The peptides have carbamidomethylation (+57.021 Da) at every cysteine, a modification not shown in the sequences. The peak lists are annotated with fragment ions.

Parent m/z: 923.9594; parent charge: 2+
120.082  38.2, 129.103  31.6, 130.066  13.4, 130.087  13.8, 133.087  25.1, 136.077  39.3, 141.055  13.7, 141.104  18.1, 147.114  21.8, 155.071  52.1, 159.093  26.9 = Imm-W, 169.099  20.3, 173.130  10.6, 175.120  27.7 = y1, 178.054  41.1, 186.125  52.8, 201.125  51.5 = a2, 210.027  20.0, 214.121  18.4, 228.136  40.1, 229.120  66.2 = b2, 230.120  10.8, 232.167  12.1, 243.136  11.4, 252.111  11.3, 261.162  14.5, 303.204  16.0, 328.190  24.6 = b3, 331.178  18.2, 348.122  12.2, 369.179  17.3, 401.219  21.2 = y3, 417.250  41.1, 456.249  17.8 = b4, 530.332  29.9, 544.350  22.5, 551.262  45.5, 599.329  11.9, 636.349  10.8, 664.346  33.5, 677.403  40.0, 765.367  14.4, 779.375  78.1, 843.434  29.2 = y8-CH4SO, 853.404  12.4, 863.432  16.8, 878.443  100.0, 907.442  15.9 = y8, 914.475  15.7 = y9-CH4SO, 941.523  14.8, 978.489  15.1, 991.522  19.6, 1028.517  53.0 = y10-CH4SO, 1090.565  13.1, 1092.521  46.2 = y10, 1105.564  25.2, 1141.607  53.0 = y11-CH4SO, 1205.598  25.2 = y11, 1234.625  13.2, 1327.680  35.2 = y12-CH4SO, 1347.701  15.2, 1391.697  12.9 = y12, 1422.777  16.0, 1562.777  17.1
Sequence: DIVQWLNASSGM[Oxidation]KPER (secure)
Modified residues: oxidation on M12 | Precursor error: -0.0 ppm | Share of listed intensity explained: 30% | Bonds covered: 8 of 15 | Protein match: Rapamycin-insensitive companion of mTOR (RICTOR, Q6R327) | Protein's organism: Homo sapiens | Measured neutral mass: 1845.904 Da | Order not shown by the fragments: D1-I2, N7-A8, S9-K13, P14-E15

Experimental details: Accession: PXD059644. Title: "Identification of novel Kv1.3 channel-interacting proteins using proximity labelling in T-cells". The sample was taken from Homo sapiens. Experimental condition: strain: Jurkat clone E6-1; material: cells; medium: RPMI-1640 with 10% FBS. The proteins were cleaved with trypsin. Mass spectrometer used: Q Exactive. These are deconvoluted peaks, so an ion of higher charge, the precursor included, can appear at its 1+ m/z.